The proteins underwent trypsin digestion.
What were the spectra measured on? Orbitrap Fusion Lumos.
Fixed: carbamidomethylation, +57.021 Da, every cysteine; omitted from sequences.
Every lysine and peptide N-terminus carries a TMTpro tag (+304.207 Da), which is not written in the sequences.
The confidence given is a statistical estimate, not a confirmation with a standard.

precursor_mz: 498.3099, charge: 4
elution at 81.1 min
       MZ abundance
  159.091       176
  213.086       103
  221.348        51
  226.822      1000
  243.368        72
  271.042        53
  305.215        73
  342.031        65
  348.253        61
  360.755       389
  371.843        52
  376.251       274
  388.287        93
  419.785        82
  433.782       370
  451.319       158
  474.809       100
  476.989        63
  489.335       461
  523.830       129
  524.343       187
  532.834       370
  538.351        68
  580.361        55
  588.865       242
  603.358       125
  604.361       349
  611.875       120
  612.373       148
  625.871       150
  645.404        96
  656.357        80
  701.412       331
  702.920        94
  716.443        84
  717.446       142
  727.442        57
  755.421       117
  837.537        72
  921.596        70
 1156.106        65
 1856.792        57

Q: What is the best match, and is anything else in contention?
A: ALPDIEVIDLRK
Confidence in the match: 99%

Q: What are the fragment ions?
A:
305.215  intact tag
348.253  a1+
360.755  y3++
376.251  b1+
451.319  y1+
474.809  y5++
489.335  b2+
524.343  y6++
588.865  y7++
645.404  y8++
701.412  b4+
702.920  y9++

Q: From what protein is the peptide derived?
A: Replication restart protein PriA (priA, Q6MGZ0), residues 314 to 325.